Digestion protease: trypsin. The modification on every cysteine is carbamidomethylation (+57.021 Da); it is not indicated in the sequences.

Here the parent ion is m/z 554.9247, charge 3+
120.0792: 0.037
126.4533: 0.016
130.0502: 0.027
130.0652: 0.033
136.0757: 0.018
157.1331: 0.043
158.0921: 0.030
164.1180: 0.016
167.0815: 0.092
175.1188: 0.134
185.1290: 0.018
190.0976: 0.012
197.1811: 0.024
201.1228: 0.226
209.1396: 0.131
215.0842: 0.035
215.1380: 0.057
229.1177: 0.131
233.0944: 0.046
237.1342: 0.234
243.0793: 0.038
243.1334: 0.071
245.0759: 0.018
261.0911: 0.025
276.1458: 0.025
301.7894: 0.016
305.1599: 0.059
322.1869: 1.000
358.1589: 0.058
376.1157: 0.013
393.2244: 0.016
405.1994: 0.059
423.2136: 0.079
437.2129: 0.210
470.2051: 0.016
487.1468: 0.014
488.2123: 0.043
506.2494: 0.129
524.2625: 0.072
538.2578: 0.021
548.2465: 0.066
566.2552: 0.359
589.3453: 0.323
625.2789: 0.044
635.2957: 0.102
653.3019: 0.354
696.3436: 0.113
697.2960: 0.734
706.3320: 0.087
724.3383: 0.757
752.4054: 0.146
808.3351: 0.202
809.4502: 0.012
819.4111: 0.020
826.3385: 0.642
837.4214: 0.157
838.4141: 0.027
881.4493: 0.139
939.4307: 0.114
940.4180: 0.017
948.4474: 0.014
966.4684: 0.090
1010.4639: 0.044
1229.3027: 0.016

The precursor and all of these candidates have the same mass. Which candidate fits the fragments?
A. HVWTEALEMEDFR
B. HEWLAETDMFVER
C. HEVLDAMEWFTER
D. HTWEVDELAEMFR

A
How many b and y ions match? 15 for A, 1 for B, 1 for C and 4 for D.

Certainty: very strong, 99%
Identified fragments: 120.0792 (Imm-F), 157.1331 (AL-CO internal), 158.0921 (y1-NH3), 175.1188 (y1), 185.1290 (AL internal), 209.1396 (a2), 215.1380 (LE-CO internal), 233.0944 (EM-CO internal), 237.1342 (b2), 243.0793 (EM-H2O internal), 243.1334 (LE internal), 245.0759 (ED internal), 261.0911 (EM internal), 305.1599 (y2-NH3), 322.1869 (y2), 376.1157 (MED internal), 405.1994 (b3-H2O), 423.2136 (b3), 437.2129 (y3), 488.2123 (WTEA internal), 506.2494 (b4-H2O), 524.2625 (b4), 548.2465 (y4-H2O), 566.2552 (y4), 635.2957 (b5-H2O), 653.3019 (b5), 696.3436 (a6), 697.2960 (y5), 706.3320 (b6-H2O), 724.3383 (b6), 808.3351 (y6-H2O), 819.4111 (b7-H2O), 826.3385 (y6), 837.4214 (b7), 939.4307 (y7), 948.4474 (b8-H2O), 966.4684 (b8), 1010.4639 (y8)
Probably mixed in: DLEYPVFAR (2+), giving 229.1177 (b2), 358.1589 (b3), 393.2244 (y3), 589.3453 (y5), 752.4054 (y6), 881.4493 (y7)